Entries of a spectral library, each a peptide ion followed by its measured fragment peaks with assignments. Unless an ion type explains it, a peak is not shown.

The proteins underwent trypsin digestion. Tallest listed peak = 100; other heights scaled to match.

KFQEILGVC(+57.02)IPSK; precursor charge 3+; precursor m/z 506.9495
120.08 38 imm(F)
129.10 60 y1-H2O
130.09 13 y1-NH3
133.04 31 imm(C(cam))
147.11 20 y1
157.10 6 y3-H2O^2
216.13 5 y2-H2O
234.14 18 y2
258.11 7 int QE
276.14 5 int FQ
276.17 5 b2
313.19 5 y3-H2O
317.13 23 int GVC(+57.02)
331.20 100 y3
371.19 8 int QEI
444.28 4 y4
515.26 4 b4-H2O
533.27 24 b4
604.31 24 y5
618.36 4 a5
628.35 6 b5-H2O
646.36 32 b5
703.37 4 y6
760.40 25 y7
Reliability: 0.99

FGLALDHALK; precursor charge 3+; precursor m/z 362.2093
84.08 23 imm(K-NH3)
86.10 85 imm(L/I)
88.04 13 imm(D)
110.07 21 imm(H)
120.08 100 imm(F)
129.10 9 y1-H2O
130.09 10 y1-NH3
143.12 33 int GL-CO
147.11 13 y1
157.13 10 int LA-CO
171.11 11 int GL
177.10 3 a2
185.13 2 int LA
242.15 2 int GLA
260.20 3 y2
322.19 2 int HAL
324.13 5 int DHA
331.23 2 y3
437.21 5 int ALDH
468.29 2 y4
583.32 2 y5
696.40 3 y6
767.44 7 y7
Reliability: 0.99

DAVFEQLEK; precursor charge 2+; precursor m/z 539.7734
84.04 19 imm(E-H2O)
84.08 34 imm(K-NH3)
86.10 100 imm(L/I)
88.04 14 a1
101.07 18 imm(Q)
102.05 13 imm(E)
120.08 61 imm(F)
129.10 31 y1-H2O
130.09 14 y1-NH3
147.11 31 y1
159.08 75 a2
187.07 99 b2
258.11 4 int EQ
258.14 18 a3
276.16 6 y2
277.12 6 int FE
286.14 24 b3
389.24 15 y3
405.18 32 int FEQ
499.29 5 y4-H2O
517.30 10 y4
628.33 6 y5-H2O
646.34 33 y5
793.41 62 y6
892.47 13 y7
Reliability: 0.99

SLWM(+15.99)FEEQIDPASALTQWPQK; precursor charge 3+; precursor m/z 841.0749
86.09 15 imm(L/I)
258.14 11 y2-NH3
372.22 100 y3
387.20 23 b3
534.23 32 b4
558.30 30 y4
669.34 17 y5-NH3
681.31 11 b5
686.36 13 y5
787.42 42 y6
810.35 17 b6
900.50 26 y7
971.52 18 y8
1058.57 34 y9
1067.46 16 b8
1180.55 14 b9
1226.65 39 y11
1295.57 10 b10
Reliability: 0.99

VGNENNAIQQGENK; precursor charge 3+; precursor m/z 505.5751
86.10 32 imm(L/I)
147.11 17 y1
261.15 16 y2
447.22 51 y4
558.26 21 y5-NH3
575.27 34 y5
611.25 29 b6-NH3
628.27 43 b6
682.28 55 b7-NH3
685.33 35 y6-H2O
686.31 85 y6-NH3
699.30 16 b7
699.32 49 y13-H2O^2
703.34 100 y6
795.37 16 b8-NH3
812.39 11 b8
816.42 30 y7
Reliability: 0.99

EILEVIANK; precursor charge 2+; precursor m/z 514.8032
72.08 2 imm(V)
84.04 3 imm(E-H2O)
84.08 4 imm(K-NH3)
86.10 100 imm(L/I)
102.06 6 a1
129.10 11 y1-H2O
130.09 2 y1-NH3
147.11 7 y1
215.14 51 a2
225.12 3 b2-H2O
229.12 3 int EV
243.13 35 b2
261.16 14 y2
315.17 2 y3-NH3
332.19 19 y3
338.21 7 b3-H2O
342.20 10 int LEV
445.28 11 y4
467.25 4 b4-H2O
544.35 21 y5
655.37 3 y6-H2O
673.39 12 y6
786.47 11 y7
Reliability: 0.99